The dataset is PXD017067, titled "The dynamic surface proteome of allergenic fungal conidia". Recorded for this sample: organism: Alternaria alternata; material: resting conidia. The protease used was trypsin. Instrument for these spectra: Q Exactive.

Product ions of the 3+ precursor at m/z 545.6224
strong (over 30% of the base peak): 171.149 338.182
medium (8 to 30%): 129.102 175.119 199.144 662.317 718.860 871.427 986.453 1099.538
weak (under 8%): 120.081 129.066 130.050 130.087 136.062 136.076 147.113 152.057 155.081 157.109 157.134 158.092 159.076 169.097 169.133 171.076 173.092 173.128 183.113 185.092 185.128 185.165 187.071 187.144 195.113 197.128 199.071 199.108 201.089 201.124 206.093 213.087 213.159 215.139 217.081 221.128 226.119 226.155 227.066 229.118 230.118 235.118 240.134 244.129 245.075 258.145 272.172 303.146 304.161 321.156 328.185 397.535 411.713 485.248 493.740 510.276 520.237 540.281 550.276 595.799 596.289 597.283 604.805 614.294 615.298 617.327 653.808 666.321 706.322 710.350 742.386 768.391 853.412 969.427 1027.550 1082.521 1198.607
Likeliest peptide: VVLDEKERGGVDYR
ID confidence: 0.99
Modified residues: none
Molecular formula: C70H115N21O24
Mass error: +1.8 ppm
Source protein: 40S ribosomal protein S7 (AA0117_g4813, A0A177DCQ1)
Order taken from the database: K6-E7, G9-D12
Peaks accounted for:
| m/z | ion |
|---|---|
| 136.076 | imm. Y |
| 157.109 | y1-H2O |
| 158.092 | y1-NH3 |
| 171.149 | a2 |
| 175.119 | y1 |
| 185.165 | int. VL-CO |
| 199.144 | b2 |
| 201.124 | int. LD-CO |
| 213.159 | int. VL |
| 217.081 | int. DE-CO |
| 227.066 | int. DE-H2O |
| 229.118 | int. LD |
| 240.134 | int. EK-H2O |
| 245.075 | int. DE |
| 258.145 | int. EK |
| 321.156 | y2-NH3 |
| 328.185 | int. VLD |
| 338.182 | y2 |
| 411.713 | y7²⁺ |
| 540.281 | y9²⁺ |
| 595.799 | y10-H2O²⁺ |
| 596.289 | y10-NH3²⁺ |
| 604.805 | y10²⁺ |
| 653.808 | y11-NH3²⁺ |
| 662.317 | y11²⁺ |
| 666.321 | y6 |
| 710.350 | y12-NH3²⁺ |
| 718.860 | y12²⁺ |
| 768.391 | y13²⁺ |